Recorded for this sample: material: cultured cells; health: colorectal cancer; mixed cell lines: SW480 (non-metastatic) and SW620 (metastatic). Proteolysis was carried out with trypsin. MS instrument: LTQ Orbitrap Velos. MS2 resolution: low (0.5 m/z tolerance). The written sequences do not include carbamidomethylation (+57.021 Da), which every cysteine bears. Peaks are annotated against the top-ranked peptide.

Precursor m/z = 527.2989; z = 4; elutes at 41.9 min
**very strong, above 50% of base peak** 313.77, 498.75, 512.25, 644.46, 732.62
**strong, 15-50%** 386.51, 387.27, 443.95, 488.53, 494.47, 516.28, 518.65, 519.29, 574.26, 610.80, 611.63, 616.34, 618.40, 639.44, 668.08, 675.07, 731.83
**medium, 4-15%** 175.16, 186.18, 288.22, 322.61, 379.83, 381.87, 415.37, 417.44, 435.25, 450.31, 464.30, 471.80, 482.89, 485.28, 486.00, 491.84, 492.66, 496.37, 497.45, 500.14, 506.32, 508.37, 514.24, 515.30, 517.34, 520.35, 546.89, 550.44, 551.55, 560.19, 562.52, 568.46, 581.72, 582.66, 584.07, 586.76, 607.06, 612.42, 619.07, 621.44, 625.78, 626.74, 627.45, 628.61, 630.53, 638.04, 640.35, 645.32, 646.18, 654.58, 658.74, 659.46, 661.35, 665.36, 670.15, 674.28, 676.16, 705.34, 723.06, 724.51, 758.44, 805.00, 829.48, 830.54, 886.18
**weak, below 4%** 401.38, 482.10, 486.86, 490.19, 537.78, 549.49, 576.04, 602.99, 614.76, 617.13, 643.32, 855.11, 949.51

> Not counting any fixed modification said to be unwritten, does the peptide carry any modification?
None.

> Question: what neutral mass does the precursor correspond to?
A neutral mass of 2105.166 Da follows from (m/z − 1.00728) × 4.

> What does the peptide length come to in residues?
17 residues long.

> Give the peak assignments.
175.16 → y1 +R
288.22 → y2 +I
387.27 → y3 +V
516.28 → y4 +E
644.46 → y5 +Q
829.48 → y7 +GK
415.37 → y7²⁺
471.80 → y8²⁺ +L
610.80 → y10²⁺ +FM
675.07 → y11²⁺ +K
514.24 → b4
758.44 → b6 +PF
443.95 → b7²⁺ +K
639.44 → b10²⁺ +FML
668.08 → b11²⁺ +G
731.83 → b12²⁺ +K
488.53 → b12³⁺
627.45 → y5-NH3
508.37 → b8-H2O²⁺
723.06 → b12-H2O²⁺
645.32 → y5 isotope
830.54 → y7 isotope

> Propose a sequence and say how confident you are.
DRNKPFKFMLGKQEVIR
Match confidence: 0.99
Other candidates: none in contention

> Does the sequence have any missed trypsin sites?
Total missed: 3 (after R2, K7 and K12).